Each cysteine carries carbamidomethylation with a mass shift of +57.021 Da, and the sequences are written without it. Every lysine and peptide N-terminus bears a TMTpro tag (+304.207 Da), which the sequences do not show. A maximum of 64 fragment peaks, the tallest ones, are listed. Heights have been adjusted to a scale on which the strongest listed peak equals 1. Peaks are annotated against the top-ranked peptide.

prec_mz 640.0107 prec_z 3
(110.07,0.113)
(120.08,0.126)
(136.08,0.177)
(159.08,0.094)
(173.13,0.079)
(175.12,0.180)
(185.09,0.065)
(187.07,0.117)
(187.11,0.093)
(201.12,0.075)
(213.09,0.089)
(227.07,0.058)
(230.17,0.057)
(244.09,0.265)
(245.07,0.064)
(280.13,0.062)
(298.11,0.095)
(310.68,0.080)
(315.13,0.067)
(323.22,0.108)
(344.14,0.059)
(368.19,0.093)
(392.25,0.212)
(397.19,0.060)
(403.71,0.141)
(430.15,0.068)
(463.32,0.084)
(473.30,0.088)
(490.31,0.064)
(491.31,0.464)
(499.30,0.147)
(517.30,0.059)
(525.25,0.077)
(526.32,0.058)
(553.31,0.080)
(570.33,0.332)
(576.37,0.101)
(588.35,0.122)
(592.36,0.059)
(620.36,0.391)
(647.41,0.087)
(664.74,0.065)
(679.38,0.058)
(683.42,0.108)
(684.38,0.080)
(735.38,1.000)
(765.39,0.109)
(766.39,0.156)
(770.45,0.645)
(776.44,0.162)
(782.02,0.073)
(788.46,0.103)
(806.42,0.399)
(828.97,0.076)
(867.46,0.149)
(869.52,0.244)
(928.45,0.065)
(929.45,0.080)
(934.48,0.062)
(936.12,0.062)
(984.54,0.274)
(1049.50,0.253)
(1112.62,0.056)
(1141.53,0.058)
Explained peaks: no assignments
Peptide matches: no reliable match

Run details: In terms of species, the sample is from Homo sapiens. Sample details: run type: fraction series; material: spinal cord tissue; extract: high-pH reversed-phase peptide fraction; fraction: 55. The peptides come from proteins digested with trypsin. Peptides were fragmented with HCD and the spectra were recorded on Orbitrap Astral.